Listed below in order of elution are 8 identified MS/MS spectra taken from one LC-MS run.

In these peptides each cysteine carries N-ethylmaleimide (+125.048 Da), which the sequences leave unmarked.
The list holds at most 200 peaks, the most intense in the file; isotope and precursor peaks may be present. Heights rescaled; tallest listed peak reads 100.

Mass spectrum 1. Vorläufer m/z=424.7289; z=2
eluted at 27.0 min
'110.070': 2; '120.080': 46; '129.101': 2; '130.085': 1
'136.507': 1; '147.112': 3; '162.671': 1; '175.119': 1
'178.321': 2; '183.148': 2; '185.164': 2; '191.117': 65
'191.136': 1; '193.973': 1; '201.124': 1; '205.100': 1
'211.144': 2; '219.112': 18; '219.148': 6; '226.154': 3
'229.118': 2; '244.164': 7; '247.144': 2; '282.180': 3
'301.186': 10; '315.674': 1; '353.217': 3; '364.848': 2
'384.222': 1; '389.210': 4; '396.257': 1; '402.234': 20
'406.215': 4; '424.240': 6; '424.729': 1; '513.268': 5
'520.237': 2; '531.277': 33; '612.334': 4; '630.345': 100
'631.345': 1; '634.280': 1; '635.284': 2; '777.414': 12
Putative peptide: AFVETGPK
Estimated probability: 0.99
Competing matches: n/a
Fragment matches: {"630.345": "y6", "191.117": "a2", "120.080": "imm. F", "531.277": "y5", "402.234": "y4", "219.112": "b2", "777.414": "y7", "301.186": "y3", "244.164": "y2", "219.148": "internal FV-CO", "513.268": "y5-H2O", "389.210": "y7²⁺", "612.334": "y6-H2O", "147.112": "y1", "226.154": "y2-H2O", "247.144": "internal FV", "229.118": "internal VE", "129.101": "y1-H2O", "384.222": "y4-H2O", "631.345": "y6 13C", "315.674": "y6²⁺", "424.729": "precursor²⁺", "130.085": "y1-NH3", "201.124": "internal VE-CO"}

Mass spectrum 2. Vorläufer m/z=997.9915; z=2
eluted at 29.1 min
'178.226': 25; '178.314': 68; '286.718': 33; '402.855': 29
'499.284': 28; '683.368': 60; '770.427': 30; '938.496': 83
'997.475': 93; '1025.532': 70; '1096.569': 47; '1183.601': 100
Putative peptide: LAQNDAAQSASPSAPSPAPSK
Estimated probability: 0.90
Competing matches: n/a
Fragment matches: {"1183.601": "y13", "938.496": "y10", "1025.532": "y11", "683.368": "y7", "1096.569": "y12", "499.284": "y5"}

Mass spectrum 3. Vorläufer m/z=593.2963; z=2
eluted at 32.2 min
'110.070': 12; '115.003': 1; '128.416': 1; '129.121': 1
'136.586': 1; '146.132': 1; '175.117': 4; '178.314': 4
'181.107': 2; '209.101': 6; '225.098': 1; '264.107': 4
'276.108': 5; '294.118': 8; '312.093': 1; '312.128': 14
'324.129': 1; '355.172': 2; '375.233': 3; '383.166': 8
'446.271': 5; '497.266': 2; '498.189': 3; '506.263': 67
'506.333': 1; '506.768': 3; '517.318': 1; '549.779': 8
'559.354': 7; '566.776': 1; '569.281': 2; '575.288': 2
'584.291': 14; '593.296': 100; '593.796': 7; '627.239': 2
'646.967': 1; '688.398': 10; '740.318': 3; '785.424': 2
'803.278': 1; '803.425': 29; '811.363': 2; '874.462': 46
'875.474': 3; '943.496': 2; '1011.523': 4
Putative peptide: SSHADELASLR
Estimated probability: 0.99
Competing matches: n/a
Fragment matches: {"593.296": "precursor²⁺", "506.263": "y9²⁺", "874.462": "y8", "803.425": "y7", "584.291": "precursor-H2O²⁺", "312.128": "b3", "110.070": "imm. H", "688.398": "y6", "383.166": "b4", "294.118": "b3-H2O", "549.779": "y10²⁺", "559.354": "y5", "593.796": "precursor²⁺ 13C", "209.101": "internal HA", "446.271": "y4", "1011.523": "y9", "175.117": "y1", "498.189": "b5", "375.233": "y3", "506.768": "y9²⁺ 13C", "740.318": "b7", "627.239": "b6", "181.107": "internal HA-CO", "785.424": "y7-H2O", "811.363": "b8", "355.172": "a4", "324.129": "internal HAD", "225.098": "internal SH"}

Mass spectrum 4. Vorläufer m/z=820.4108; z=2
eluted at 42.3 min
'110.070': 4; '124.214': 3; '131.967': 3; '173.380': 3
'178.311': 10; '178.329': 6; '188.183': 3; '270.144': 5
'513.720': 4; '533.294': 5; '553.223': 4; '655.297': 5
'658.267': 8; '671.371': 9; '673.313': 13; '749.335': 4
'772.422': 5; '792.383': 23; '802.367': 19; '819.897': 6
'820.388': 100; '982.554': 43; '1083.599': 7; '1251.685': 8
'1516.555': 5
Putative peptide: DADSPATPITPTPASAK
Estimated probability: 0.90
Competing matches: n/a
Fragment matches: {"982.554": "y10", "671.371": "y7", "658.267": "b7", "1251.685": "y13", "1083.599": "y11", "270.144": "internal PAT", "533.294": "y11-H2O²⁺", "772.422": "y8"}

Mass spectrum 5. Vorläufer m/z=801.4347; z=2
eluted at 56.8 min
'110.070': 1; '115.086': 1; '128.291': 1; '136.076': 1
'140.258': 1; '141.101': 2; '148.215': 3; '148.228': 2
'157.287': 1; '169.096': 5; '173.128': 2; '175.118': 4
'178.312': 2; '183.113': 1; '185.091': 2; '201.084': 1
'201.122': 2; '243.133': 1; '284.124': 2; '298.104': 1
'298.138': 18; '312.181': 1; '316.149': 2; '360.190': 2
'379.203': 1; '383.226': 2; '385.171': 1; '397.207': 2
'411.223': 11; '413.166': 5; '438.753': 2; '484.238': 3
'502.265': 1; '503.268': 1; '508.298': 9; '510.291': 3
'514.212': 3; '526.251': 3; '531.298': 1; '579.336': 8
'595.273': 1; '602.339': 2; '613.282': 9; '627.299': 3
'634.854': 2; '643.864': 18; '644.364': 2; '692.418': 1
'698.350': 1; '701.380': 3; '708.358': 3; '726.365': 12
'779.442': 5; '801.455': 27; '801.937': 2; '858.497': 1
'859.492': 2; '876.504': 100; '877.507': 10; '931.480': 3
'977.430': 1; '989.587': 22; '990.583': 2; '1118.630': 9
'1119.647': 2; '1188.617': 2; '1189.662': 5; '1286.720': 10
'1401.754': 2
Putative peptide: VTDPAELPSLAPVHR
Estimated probability: 0.99
Competing matches: n/a
Fragment matches: {"876.504": "y8", "989.587": "y9", "643.864": "y12²⁺", "298.138": "b3-H2O", "726.365": "b7", "411.223": "internal PAEL", "877.507": "y8 13C", "1286.720": "y12", "1118.630": "y10", "508.298": "y4", "613.282": "b6", "579.336": "y5", "413.166": "internal DPAE", "779.442": "y7", "1189.662": "y11", "169.096": "internal PA", "175.118": "y1", "708.358": "b7-H2O", "701.380": "y13²⁺", "484.238": "b5", "1401.754": "y13", "284.124": "internal DPA", "316.149": "b3", "990.583": "y9 13C", "173.128": "a2", "201.122": "b2", "634.854": "y12-H2O²⁺", "141.101": "internal PA-CO", "644.364": "y12²⁺ 13C", "438.753": "y8²⁺", "185.091": "internal PS", "385.171": "internal TDPA", "183.113": "b2-H2O", "858.497": "y8-H2O", "312.181": "y2", "595.273": "b6-H2O", "692.418": "y6", "243.133": "internal EL", "110.070": "imm. H"}

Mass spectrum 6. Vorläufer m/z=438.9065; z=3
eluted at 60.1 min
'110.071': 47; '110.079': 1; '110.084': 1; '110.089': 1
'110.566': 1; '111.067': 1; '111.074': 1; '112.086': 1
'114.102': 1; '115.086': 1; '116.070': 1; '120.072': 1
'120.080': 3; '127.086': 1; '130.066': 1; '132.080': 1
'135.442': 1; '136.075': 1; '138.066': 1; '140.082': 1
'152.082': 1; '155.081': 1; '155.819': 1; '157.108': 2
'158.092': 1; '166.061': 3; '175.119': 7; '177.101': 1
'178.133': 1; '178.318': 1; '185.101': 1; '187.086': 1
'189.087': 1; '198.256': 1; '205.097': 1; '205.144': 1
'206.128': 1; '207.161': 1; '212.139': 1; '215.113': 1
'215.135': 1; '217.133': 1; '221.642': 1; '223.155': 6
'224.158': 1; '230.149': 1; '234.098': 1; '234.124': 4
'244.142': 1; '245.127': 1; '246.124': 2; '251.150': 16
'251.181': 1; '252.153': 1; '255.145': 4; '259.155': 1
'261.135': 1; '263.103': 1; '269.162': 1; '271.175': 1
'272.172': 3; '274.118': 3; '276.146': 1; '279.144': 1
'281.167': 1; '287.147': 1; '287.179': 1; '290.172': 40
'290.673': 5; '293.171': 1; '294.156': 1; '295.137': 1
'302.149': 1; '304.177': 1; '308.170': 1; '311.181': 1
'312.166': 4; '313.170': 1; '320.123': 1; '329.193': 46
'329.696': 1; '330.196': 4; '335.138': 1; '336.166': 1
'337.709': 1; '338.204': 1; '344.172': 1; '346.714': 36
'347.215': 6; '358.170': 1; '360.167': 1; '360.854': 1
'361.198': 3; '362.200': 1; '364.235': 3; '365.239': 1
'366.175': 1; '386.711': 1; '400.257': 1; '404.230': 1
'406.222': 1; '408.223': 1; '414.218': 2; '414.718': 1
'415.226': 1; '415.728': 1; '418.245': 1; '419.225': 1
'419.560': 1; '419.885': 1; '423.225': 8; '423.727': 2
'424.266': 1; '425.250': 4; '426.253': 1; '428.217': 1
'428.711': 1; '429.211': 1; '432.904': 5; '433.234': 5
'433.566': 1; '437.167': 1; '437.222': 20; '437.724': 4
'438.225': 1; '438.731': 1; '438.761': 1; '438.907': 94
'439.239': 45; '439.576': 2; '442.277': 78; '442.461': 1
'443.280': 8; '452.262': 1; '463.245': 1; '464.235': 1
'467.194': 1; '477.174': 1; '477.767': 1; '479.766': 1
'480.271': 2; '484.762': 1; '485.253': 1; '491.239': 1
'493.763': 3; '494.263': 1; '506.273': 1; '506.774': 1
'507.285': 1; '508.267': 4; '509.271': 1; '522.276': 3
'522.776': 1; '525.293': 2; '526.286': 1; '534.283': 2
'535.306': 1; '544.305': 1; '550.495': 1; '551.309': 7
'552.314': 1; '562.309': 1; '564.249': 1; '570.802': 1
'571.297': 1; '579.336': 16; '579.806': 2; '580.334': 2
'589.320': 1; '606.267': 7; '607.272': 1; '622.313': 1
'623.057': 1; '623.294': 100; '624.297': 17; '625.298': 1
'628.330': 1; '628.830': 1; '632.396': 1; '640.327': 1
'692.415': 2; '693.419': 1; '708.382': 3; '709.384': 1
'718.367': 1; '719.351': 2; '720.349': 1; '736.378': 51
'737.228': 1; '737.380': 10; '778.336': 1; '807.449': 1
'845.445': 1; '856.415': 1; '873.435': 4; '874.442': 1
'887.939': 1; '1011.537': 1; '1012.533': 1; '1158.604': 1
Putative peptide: RFGFDLHLGPR
Estimated probability: 0.99
Competing matches: n/a
Fragment matches: {"623.294": "b5", "438.907": "precursor³⁺", "442.277": "y4", "736.378": "b6", "110.071": "imm. H", "329.193": "y3", "439.239": "precursor³⁺ 13C", "290.172": "y5²⁺", "346.714": "y6²⁺", "437.222": "b7²⁺", "624.297": "b5 13C", "251.150": "internal LH", "579.336": "y5", "737.380": "b6 13C", "443.280": "y4 13C", "606.267": "b5-NH3", "175.119": "y1", "347.215": "y6²⁺ 13C", "223.155": "internal LH-CO", "290.673": "y5²⁺ 13C", "433.234": "precursor-NH3³⁺", "432.904": "precursor-H2O³⁺", "873.435": "b7", "508.267": "b4", "437.724": "b7²⁺ 13C", "312.166": "y3-NH3", "425.250": "y4-NH3", "255.145": "y2-NH3", "330.196": "y3 13C", "708.382": "a6", "364.235": "internal LHL", "272.172": "y2", "522.276": "b9²⁺", "493.763": "b8²⁺", "361.198": "b3", "120.080": "imm. F", "580.334": "y5 13C", "246.124": "b4-NH3²⁺", "579.806": "y10²⁺", "719.351": "b6-NH3", "480.271": "a4", "692.415": "y6", "157.108": "y1-H2O", "439.576": "precursor³⁺ 13C2", "433.566": "precursor-NH3³⁺ 13C", "428.217": "b7-H2O²⁺", "1011.537": "y9", "607.272": "b5-NH3 13C", "506.273": "y9²⁺", "252.153": "internal LH 13C", "158.092": "y1-NH3", "807.449": "y7", "874.442": "b7 13C", "522.776": "b9²⁺ 13C", "562.309": "y5-NH3", "491.239": "b4-NH3", "112.086": "imm. R-NH3", "428.711": "b7-NH3²⁺", "494.263": "b8²⁺ 13C", "1158.604": "y10", "311.181": "y3-H2O", "404.230": "y7²⁺", "304.177": "b2", "509.271": "b4 13C", "205.097": "internal FG", "845.445": "a7", "718.367": "b6-H2O", "127.086": "internal GP-CO", "287.147": "b2-NH3", "224.158": "internal LH-CO 13C", "320.123": "internal GFD", "1012.533": "y9 13C", "155.081": "internal GP", "709.384": "a6 13C", "338.204": "y6-NH3²⁺", "362.200": "b3 13C", "570.802": "b10²⁺", "426.253": "y4-NH3 13C", "856.415": "b7-NH3", "467.194": "internal FGFD", "308.170": "internal HLG", "625.298": "b5 13C2", "693.419": "y6 13C", "177.101": "internal FG-CO", "313.170": "y3-NH3 13C", "720.349": "b6-NH3 13C", "366.175": "internal DLH", "484.762": "b8-H2O²⁺", "485.253": "b8-NH3²⁺", "365.239": "internal LHL 13C", "429.211": "b7-NH3²⁺ 13C", "263.103": "internal FD", "506.774": "y9²⁺ 13C", "424.266": "y4-H2O", "438.225": "b7²⁺ 13C2", "344.172": "b3-NH3", "477.767": "y8²⁺", "221.642": "y4²⁺"}

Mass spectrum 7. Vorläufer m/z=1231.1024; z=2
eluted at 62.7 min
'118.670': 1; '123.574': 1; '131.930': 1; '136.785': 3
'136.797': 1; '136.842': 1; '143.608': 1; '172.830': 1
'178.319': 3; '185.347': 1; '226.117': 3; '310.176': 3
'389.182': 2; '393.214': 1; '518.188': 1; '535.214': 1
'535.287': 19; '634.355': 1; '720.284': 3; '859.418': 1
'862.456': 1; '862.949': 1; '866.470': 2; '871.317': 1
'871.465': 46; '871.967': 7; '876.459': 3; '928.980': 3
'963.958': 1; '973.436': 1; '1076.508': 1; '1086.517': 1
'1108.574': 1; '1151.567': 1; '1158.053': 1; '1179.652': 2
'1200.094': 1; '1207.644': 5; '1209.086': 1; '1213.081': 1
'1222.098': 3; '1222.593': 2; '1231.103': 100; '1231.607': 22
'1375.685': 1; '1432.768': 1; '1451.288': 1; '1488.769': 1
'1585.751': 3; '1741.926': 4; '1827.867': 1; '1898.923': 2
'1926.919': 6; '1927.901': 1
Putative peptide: TTTWDDPRLPSSLDQNVPQYK
Estimated probability: 0.90
Competing matches: n/a
Fragment matches: {"1231.103": "precursor²⁺", "871.465": "y15²⁺", "1231.607": "precursor²⁺ 13C", "535.287": "y4", "871.967": "y15²⁺ 13C", "1926.919": "b17", "1741.926": "y15", "1222.098": "precursor-H2O²⁺", "226.117": "internal PQ", "928.980": "y16²⁺", "1585.751": "b14", "310.176": "y2", "876.459": "y7", "720.284": "b6", "1222.593": "precursor-H2O²⁺ 13C", "1898.923": "a17", "389.182": "internal TTW", "862.949": "y15-NH3²⁺", "1375.685": "y12", "518.188": "internal TWDD", "1086.517": "b9", "862.456": "y15-H2O²⁺", "1158.053": "b20²⁺", "963.958": "b17²⁺", "634.355": "y5", "1488.769": "y13", "973.436": "b8"}

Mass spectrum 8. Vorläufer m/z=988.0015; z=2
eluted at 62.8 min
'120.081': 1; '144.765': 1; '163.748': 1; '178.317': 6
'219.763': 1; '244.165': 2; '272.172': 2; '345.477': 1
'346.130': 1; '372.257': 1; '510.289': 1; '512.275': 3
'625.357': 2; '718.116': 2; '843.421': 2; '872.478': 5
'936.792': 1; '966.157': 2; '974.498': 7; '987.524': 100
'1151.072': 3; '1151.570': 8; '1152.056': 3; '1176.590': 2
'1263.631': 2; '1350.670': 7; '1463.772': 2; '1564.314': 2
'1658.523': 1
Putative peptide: [Acetyl]-SATPLLSSTTPSSSAVSSPR
Estimated probability: 0.90
Competing matches: n/a
Fragment matches: {"974.498": "y10", "1350.670": "y14", "512.275": "b5", "1263.631": "y13", "1176.590": "y12", "272.172": "y2", "625.357": "b6"}

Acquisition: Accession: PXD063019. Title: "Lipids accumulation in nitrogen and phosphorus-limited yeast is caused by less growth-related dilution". Species in the dataset: Yarrowia lipolytica and Rhodotorula toruloides. The study tests whether lipid accumulation in nitrogen- or phosphorus-limited oleaginous yeasts comes from higher lipid biosynthetic flux or from less dilution by growth, using 13C-glucose tracing and quantitative proteomics in Rhodotorula toruloides and Yarrowia lipolytica. These runs are label-free, absolute-quantification proteomics of R. toruloides lysate spiked with the UPS2 standard and fractionated by reverse-phase HPLC. Experimental condition: strain: IFO0880; material: cells; method: label-free data-dependent acquisition, Orbitrap Fusion Lumos. Proteins were subjected to digestion with trypsin. Fragmentation used: HCD.